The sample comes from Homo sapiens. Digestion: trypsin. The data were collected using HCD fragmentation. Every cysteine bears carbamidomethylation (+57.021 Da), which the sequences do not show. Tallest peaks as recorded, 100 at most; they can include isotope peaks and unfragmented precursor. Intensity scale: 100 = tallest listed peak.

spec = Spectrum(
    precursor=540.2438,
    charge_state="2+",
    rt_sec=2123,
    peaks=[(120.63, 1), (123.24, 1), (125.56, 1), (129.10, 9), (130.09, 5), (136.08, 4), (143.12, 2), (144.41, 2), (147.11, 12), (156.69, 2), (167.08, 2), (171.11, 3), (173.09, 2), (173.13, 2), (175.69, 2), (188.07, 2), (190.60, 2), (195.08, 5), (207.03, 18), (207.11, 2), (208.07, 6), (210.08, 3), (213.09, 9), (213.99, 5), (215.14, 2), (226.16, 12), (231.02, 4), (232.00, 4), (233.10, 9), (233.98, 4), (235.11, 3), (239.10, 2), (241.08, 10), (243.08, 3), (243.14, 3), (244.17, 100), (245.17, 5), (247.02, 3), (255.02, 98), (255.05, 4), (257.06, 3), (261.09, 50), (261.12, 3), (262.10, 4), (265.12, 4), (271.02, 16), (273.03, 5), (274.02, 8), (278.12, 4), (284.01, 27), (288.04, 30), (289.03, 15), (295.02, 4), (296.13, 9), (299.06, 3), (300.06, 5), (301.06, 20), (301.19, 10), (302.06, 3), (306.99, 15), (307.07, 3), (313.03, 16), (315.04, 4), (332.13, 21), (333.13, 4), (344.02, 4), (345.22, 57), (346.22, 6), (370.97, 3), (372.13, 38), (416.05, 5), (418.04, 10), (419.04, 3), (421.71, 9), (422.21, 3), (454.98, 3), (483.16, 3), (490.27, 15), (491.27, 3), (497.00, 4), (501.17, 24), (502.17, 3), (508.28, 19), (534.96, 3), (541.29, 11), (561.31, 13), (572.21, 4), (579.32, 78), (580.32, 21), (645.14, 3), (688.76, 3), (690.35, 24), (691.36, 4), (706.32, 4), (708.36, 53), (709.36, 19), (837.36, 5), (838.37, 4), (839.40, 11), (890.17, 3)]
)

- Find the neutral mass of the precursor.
  The neutral mass is 1078.473 Da, from (m/z − 1.00728) × 2.

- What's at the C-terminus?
  That is lysine (K).

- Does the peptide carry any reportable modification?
  Yes. Modification list: cyclisation to pyroglutamate on the N-terminus.

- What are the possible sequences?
  [-17.0265]-QEMEAYTPK
Confidence in the match: confident, 99%
Lower-ranked matches: none in contention

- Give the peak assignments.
  147.11: y1, 244.17: y2, 345.22: y3, 508.28: y4, 579.32: y5, 708.36: y6, 839.40: y7, 241.08: b2, 372.13: b3, 501.17: b4, 572.21: b5, 129.10: y1-H2O, 130.09: y1-NH3, 226.16: y2-H2O, 490.27: y4-H2O, 561.31: y5-H2O, 690.35: y6-H2O, 483.16: b4-H2O, 213.09: a2, 207.11: int AY-CO, 233.10: int EM-CO, 235.11: int AY, 243.08: int EM-H2O, 261.09: int EM, 265.12: int YT, 332.13: int MEA, 136.08: immonium Y, 245.17: y2 isotope, 262.10: int EM isotope, 333.13: int MEA isotope, 346.22: y3 isotope, 491.27: y4-H2O isotope, 502.17: b4 isotope, 580.32: y5 isotope, 691.36: y6-H2O isotope, 709.36: y6 isotope

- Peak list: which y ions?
  y1, y2, y3, y4, y5, y6 and y7.

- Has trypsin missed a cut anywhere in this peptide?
  Missed cleavages: none.